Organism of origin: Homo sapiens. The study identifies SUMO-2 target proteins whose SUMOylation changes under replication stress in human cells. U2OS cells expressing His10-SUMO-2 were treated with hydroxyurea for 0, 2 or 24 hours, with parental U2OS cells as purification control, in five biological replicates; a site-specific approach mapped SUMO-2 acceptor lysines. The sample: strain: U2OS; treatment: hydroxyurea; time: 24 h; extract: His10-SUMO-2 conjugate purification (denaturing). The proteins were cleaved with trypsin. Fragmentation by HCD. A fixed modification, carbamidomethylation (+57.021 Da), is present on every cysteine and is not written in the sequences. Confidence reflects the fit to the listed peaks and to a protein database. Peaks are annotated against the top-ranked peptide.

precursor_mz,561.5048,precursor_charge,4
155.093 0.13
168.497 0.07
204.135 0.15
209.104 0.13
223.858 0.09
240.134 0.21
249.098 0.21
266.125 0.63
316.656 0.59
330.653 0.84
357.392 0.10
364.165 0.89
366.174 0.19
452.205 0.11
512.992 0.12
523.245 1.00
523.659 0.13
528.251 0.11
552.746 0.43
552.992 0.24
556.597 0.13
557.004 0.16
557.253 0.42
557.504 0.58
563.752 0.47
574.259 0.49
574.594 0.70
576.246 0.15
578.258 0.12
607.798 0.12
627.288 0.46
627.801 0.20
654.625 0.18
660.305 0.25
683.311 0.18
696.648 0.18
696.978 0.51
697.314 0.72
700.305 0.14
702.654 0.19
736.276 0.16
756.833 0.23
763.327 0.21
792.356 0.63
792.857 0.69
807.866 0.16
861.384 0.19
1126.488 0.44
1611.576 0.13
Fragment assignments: 204.14 -> y2 | 209.10 -> int. AH | 249.10 -> b2-NH3 | 266.13 -> b2 | 330.65 -> b5++ | 364.17 -> y3 | 366.17 -> b6++ | 452.21 -> b3 | 523.25 -> b4 | 556.60 -> b13+++ | 557.00 -> parent-H2O++++ | 557.25 -> parent-NH3++++ | 557.50 -> parent-NH3++++ M+1 | 563.75 -> y9++ | 574.26 -> y14+++ | 574.59 -> y14+++ M+1 | 576.25 -> y5 | 607.80 -> b10++ | 627.29 -> b15+++ | 627.80 -> y10++ | 660.31 -> b5 | 683.31 -> y11-H2O++ | 702.65 -> y17+++ | 736.28 -> y6 | 756.83 -> y12++ | 763.33 -> int. PHRCPD | 792.36 -> y13++ | 792.86 -> y13++ M+1 | 1126.49 -> y9
Potential peptides:
1. HQWAHAEEKPHRCPDCGK (0.99)
Modified residues: only the fixed ones; Formula: C94H139N33O28S2; Calculated monoisotopic mass: 2241.9909 Da; Mass error: -0.3 ppm; Source protein: Zinc finger protein 316 (ZNF316, A6NFI3); Taxon: Homo sapiens; Precursor neutral mass: 2241.990 Da